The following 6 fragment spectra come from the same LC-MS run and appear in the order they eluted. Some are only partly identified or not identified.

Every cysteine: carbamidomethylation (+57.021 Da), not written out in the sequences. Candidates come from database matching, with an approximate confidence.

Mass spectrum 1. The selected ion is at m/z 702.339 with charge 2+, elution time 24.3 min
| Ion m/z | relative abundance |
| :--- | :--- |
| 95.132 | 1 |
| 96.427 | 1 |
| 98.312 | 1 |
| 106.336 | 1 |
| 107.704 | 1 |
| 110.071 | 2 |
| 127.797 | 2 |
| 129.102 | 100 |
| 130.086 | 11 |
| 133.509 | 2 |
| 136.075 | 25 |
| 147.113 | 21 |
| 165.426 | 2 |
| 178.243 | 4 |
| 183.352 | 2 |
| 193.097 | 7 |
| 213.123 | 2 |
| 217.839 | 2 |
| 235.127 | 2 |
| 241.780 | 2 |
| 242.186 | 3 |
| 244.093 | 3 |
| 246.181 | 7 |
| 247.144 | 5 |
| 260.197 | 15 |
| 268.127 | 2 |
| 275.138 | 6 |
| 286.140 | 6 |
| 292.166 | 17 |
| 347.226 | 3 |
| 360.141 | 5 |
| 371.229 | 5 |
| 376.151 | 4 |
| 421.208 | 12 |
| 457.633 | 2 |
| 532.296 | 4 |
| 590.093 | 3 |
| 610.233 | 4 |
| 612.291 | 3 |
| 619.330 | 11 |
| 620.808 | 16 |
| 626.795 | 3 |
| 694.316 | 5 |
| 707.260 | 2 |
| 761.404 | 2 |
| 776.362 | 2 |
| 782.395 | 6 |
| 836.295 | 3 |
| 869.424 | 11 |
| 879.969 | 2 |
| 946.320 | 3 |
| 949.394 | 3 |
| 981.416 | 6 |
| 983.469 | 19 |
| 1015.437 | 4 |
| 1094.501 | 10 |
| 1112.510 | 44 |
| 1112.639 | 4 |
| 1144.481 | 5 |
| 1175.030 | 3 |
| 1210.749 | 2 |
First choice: YKENSYSE[+14.0157]EIK
Match confidence: 90%
Alternative assignments: none found
Chemical formula: C62H94N14O23
Theoretical neutral mass: 1402.6616 Da
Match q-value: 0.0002
Neutral mass: 1402.663 Da
Order not shown by the fragments: none
Fragment annotation: 147.11 is y1, 260.20 is y2, 532.30 is y4, 619.33 is y5, 782.40 is y6, 869.42 is y7, 983.47 is y8, 1112.51 is y9, 620.81 is y10^2, 292.17 is b2, 421.21 is b3, 1015.44 is b8, 1144.48 is b9, 129.10 is y1-18, 130.09 is y1-17, 242.19 is y2-18, 371.23 is y3-18, 1094.50 is y9-18, 612.29 is y10-17^2, 275.14 is b2-17, 244.09 is internal EN, 360.14 is internal SE[+14.0157]E, 136.08 is imm Y

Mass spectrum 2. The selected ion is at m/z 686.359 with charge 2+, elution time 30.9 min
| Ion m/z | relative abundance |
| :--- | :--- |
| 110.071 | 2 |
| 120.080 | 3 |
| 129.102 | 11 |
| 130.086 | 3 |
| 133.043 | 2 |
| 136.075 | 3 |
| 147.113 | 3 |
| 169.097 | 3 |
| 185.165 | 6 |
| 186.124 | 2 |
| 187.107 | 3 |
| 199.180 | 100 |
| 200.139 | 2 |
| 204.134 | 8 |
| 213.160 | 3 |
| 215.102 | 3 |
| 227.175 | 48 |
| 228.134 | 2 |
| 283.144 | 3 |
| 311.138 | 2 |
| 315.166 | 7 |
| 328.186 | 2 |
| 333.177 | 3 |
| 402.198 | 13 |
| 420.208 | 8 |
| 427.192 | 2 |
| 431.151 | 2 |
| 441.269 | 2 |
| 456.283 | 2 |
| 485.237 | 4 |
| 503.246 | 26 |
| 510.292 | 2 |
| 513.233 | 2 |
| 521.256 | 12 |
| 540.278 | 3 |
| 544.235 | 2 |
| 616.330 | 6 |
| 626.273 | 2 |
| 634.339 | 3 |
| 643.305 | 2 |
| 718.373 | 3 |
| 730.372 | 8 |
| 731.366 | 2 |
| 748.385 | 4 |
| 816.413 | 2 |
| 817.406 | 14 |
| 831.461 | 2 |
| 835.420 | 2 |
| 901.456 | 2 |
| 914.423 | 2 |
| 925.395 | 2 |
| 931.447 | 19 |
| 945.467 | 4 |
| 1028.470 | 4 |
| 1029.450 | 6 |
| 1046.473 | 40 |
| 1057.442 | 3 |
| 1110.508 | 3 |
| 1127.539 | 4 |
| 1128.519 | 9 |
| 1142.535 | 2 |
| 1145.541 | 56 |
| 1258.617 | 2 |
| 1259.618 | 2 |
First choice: unassigned
Neutral mass: 1370.703 Da

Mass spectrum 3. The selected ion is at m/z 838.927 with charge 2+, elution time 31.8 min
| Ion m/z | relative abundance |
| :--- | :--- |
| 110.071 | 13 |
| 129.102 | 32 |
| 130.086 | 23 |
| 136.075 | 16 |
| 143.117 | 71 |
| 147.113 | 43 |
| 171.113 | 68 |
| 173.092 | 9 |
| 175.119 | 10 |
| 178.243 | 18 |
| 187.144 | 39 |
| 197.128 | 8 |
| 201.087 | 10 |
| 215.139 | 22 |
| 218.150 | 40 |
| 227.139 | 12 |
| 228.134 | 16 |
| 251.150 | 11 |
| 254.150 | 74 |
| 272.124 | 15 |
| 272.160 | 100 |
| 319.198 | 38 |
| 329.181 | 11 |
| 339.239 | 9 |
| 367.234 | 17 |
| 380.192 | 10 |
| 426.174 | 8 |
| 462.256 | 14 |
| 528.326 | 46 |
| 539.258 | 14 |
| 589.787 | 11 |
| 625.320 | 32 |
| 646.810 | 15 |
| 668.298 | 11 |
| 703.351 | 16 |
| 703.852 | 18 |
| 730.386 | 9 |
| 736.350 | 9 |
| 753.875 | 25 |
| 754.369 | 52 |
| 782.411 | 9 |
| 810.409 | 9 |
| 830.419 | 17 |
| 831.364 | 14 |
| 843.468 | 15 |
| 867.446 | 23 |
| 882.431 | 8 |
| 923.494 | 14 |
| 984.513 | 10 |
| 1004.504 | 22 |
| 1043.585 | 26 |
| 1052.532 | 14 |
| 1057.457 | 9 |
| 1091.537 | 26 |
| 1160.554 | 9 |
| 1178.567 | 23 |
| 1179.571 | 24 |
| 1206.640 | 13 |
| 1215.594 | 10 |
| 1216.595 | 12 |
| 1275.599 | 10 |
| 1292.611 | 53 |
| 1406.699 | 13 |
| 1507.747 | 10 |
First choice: GITINSSHIEYE[+14.0157]TAK
Match confidence: 90%
Alternative assignments: none found
Chemical formula: C73H117N19O26
Theoretical neutral mass: 1675.8417 Da
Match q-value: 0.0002
Organism: Prevotella intermedia
Neutral mass: 1675.839 Da
Order not shown by the fragments: G1-I2
Fragment annotation: 147.11 is y1, 218.15 is y2, 319.20 is y3, 462.26 is y4, 625.32 is y5, 867.45 is y7, 1004.50 is y8, 1091.54 is y9, 1178.57 is y10, 589.79 is y10^2, 1292.61 is y11, 646.81 is y11^2, 703.35 is y12^2, 753.88 is y13^2, 171.11 is b2, 272.16 is b3, 810.41 is b8, 923.49 is b9, 1052.53 is b10, 1215.59 is b11, 129.10 is y1-18, 130.09 is y1-17, 736.35 is y6-18, 1160.55 is y10-18, 254.15 is b3-18, 367.23 is b4-18, 143.12 is a2, 782.41 is a8, 830.42 is prec-17^2, 173.09 is internal TA, 187.14 is internal IT-28, 197.13 is internal IT-18, 215.14 is internal IT, 228.13 is internal IN, 251.15 is internal HI, 329.18 is internal TIN, 380.19 is internal HIE, 426.17 is internal NSSH, 110.07 is imm H, 136.08 is imm Y, 703.85 is y12^2 isotope, 1179.57 is y10 isotope, 1216.60 is b11 isotope

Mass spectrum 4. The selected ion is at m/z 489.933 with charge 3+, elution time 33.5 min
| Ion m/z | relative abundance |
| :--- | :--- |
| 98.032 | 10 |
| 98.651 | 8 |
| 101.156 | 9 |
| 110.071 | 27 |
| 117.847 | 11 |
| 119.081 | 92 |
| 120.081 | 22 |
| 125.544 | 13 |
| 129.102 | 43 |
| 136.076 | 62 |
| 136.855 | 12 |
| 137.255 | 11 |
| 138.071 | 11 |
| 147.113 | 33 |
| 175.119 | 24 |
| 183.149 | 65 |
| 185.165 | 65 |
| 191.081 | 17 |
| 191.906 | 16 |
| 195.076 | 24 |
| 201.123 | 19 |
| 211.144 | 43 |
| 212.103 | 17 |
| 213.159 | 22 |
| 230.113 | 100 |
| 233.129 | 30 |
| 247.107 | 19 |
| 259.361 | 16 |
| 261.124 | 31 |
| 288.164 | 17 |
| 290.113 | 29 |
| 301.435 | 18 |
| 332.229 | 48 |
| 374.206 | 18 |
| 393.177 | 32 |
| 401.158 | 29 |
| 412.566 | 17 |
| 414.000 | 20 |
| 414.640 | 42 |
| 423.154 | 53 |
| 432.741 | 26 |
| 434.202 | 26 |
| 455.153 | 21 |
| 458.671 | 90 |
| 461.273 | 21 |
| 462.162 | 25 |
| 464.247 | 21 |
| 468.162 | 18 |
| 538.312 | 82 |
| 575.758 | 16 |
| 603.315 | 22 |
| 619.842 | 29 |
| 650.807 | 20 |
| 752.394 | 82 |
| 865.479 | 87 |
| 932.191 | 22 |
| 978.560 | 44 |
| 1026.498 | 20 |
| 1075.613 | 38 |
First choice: TQYPILTW[+3.9949]EGKK
Match confidence: 90%
Alternative assignments: none found
Chemical formula: C68H106N16O20
Theoretical neutral mass: 1466.7769 Da
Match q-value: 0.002
Neutral mass: 1466.777 Da
Order not shown by the fragments: T1-Q2, T7-W8, G10-K11
Fragment annotation: 147.11 is y1, 332.23 is y3, 461.27 is y4, 752.39 is y6, 865.48 is y7, 978.56 is y8, 1075.61 is y9, 538.31 is y9^2, 619.84 is y10^2, 230.11 is b2, 393.18 is b3, 603.32 is b5, 129.10 is y1-18, 212.10 is b2-18, 374.21 is internal YPI, 136.08 is imm Y

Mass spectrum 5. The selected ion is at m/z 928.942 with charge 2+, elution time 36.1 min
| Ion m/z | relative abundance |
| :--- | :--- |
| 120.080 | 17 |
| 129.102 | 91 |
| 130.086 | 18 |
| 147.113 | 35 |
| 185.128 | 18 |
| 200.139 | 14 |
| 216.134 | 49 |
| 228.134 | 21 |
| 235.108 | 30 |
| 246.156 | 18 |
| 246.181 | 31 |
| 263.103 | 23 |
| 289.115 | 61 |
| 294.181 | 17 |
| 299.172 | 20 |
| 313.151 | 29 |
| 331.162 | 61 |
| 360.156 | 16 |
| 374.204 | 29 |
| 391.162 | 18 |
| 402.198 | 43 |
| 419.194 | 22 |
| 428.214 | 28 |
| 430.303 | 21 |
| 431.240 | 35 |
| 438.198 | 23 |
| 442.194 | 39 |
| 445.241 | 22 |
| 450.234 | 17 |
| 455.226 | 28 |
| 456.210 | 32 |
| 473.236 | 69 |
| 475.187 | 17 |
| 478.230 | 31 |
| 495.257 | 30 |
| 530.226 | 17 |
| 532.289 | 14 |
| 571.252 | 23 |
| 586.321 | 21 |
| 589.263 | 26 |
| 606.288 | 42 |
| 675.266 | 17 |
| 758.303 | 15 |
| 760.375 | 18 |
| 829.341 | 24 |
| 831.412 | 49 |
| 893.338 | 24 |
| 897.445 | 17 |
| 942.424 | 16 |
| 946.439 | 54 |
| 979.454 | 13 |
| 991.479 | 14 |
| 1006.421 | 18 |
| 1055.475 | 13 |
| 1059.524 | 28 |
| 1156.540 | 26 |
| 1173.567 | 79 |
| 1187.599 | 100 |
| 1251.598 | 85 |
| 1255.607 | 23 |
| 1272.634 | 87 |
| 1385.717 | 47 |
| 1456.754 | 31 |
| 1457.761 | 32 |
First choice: SKDFQPVM[+31.9898]DEAM[+15.9949]ALVK
Match confidence: 85%
Alternative assignments: another sequence or form (15%)
Chemical formula: C79H129N19O28S2
Theoretical neutral mass: 1855.8696 Da
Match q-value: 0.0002
Organism: Prevotella intermedia
Neutral mass: 1855.869 Da
Order not shown by the fragments: S1-K2, P6-V7, M8-M12, A13-L14
Fragment annotation: 147.11 is y1, 246.18 is y2, 430.30 is y4, 1055.48 is y9, 1251.60 is y11, 216.13 is b2, 331.16 is b3, 478.23 is b4, 606.29 is b5, 129.10 is y1-18, 130.09 is y1-17, 991.48 is y9-64, 1187.60 is y11-64, 313.15 is b3-18, 589.26 is b5-17, 450.23 is a4, 360.16 is internal PVM[+31.9898], 391.16 is internal DFQ, 475.19 is internal PVM[+31.9898]D, 675.27 is internal PVM[+31.9898]DEA, 120.08 is imm F

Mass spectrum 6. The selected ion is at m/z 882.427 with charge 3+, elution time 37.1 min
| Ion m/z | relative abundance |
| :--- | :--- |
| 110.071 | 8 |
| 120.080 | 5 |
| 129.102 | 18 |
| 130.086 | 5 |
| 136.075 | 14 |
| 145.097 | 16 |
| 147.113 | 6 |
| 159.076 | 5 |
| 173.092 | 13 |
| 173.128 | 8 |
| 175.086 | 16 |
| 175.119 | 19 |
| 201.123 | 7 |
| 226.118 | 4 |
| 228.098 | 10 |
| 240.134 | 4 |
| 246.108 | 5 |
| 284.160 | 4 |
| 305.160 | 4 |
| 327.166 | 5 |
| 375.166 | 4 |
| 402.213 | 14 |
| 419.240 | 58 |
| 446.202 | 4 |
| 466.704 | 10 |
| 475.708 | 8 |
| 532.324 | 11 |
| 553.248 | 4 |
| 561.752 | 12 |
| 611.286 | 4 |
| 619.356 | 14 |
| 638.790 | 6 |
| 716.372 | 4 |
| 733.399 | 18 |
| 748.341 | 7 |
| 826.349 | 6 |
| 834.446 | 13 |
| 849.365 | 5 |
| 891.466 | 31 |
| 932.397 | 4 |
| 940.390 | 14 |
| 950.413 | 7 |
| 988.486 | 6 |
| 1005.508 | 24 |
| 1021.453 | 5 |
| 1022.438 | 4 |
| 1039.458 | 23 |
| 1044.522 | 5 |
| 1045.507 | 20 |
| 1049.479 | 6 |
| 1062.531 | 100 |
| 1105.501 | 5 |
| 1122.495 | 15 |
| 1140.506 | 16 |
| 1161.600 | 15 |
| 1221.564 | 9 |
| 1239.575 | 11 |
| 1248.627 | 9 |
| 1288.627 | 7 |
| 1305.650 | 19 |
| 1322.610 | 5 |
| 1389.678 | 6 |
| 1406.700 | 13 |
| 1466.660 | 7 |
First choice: TAW[+15.9949]AQDHNVTVTGSVGNGTNSLPFR
Match confidence: 75%
Alternative assignments: another sequence or form (25%)
Neutral mass: 2644.259 Da
Fragment annotation: 175.12 is y1, 419.24 is y3, 532.32 is y4, 619.36 is y5, 733.40 is y6, 834.45 is y7, 891.47 is y8, 1005.51 is y9, 1062.53 is y10, 1161.60 is y11, 1248.63 is y12, 1305.65 is y13, 1406.70 is y14, 173.09 is b2, 375.17 is b3, 446.20 is b4, 826.35 is b7, 940.39 is b8, 1039.46 is b9, 1140.51 is b10, 1239.58 is b11, 305.16 is y2-17, 402.21 is y3-17, 716.37 is y6-17, 988.49 is y9-17, 1044.52 is y10-18, 1045.51 is y10-17, 1288.63 is y13-17, 1389.68 is y14-17, 1021.45 is b9-18, 1022.44 is b9-17, 1122.50 is b10-18, 561.75 is b10-18^2, 1221.56 is b11-18, 611.29 is b11-18^2, 1322.61 is b12-18, 1466.66 is b14-18, 1105.50 is b22-17^2, 145.10 is a2, 159.08 is internal TG, 173.13 is internal VT-28, 201.12 is internal VT, 228.10 is internal TGS-18, 246.11 is internal TGS, 110.07 is imm H, 120.08 is imm F

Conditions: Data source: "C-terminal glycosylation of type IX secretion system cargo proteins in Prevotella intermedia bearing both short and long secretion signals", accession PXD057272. The sample was prepared from Prevotella intermedia ATCC 25611 = DSM 20706. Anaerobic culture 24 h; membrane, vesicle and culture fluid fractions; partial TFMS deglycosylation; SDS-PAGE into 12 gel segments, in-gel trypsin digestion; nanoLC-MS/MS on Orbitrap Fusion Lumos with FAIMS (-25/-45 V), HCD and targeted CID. Conditions of this sample: strain: ATCC 25611; medium: brain-heart infusion and tryptic soy broth with hemin, vitamin K and cysteine; time: 24 h growth. Cleaved with trypsin. Acquisition was done on Orbitrap Fusion Lumos.